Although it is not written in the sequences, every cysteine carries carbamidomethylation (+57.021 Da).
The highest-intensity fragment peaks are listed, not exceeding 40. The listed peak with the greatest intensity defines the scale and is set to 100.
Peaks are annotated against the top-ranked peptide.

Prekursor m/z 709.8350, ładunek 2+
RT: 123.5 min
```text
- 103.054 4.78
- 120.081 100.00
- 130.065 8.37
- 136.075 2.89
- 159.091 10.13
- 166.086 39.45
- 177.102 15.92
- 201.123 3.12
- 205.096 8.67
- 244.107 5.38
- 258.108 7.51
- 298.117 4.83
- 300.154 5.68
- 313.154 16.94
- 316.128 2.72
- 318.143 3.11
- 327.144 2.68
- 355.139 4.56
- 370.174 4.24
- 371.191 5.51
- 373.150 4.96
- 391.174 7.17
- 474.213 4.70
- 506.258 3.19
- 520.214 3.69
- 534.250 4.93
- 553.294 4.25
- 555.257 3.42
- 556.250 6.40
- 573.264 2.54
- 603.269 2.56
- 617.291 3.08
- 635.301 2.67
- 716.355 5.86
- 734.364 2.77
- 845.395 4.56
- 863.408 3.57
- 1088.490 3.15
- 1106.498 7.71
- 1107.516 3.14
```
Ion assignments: 120.081 (imm. F), 136.075 (imm. Y), 159.091 (imm. W), 166.086 (y1), 177.102 (internal-GF-CO), 201.123 (internal-TV), 205.096 (internal-GF), 244.107 (internal-WG), 258.108 (internal-GEA), 298.117 (internal-EW-H2O), 300.154 (b3), 313.154 (y2), 316.128 (internal-EW), 355.139 (internal-EWG-H2O), 370.174 (y3), 371.191 (b4), 373.150 (internal-EWG), 391.174 (internal-WGF), 506.258 (a5), 520.214 (internal-EWGF), 534.250 (b5), 556.250 (y4), 617.291 (b6-H2O), 635.301 (b6), 716.355 (b7-H2O), 734.364 (b7), 845.395 (b8-H2O), 863.408 (b8), 1088.490 (b10-H2O), 1106.498 (b10)
Suggested sequence: LGEAYTVEWGFF
Probability correct: 0.99
Not ruled out: none
Molecular formula: C70H91N13O19; Monoisotopic mass: 1417.6554 Da; Mass error: +0.0 ppm; Bond coverage: 9 of 11; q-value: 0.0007; Protein: Sucrase-isomaltase, intestinal (Mgam, A0A571BF69); Location: 1815-1826; Precursor neutral mass: 1417.655 Da; Residues the ladder does not order: L1-E3

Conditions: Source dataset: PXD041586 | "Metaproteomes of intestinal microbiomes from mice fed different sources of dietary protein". Sample conditions: strain: C57BL/6J; material: feces; treatment: 20% casein protein diet. The digest was prepared with trypsin. The instrument was Q Exactive HF, and the fragmentation method was HCD.